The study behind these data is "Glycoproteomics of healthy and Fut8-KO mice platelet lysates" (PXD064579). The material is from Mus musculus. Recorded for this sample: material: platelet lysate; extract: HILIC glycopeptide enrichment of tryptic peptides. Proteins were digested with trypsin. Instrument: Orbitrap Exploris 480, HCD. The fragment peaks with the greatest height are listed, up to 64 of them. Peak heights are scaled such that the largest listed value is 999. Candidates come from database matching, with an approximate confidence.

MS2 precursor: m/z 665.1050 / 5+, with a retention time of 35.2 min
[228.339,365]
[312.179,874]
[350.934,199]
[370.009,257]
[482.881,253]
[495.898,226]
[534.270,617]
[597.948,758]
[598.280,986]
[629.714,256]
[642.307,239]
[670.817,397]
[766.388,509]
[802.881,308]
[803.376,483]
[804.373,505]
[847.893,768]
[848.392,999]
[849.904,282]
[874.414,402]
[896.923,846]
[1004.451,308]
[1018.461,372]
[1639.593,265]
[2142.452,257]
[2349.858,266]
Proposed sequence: KGSFNPGDASGPEAAGSPPEEGGTSEAAPNKDHR (uncertain)
Observed mass: 3320.489 Da
Ion assignments:
* 312.179 = y2 +HR
* 847.893 = y16^2
* 597.948 = y17^3 +P
* 534.270 = b5
* 803.376 = b8 +PGD
* 874.414 = b9 +A
* 1018.461 = b11 +SG
* 598.280 = y17^3 iso1
* 848.392 = y16^2 iso1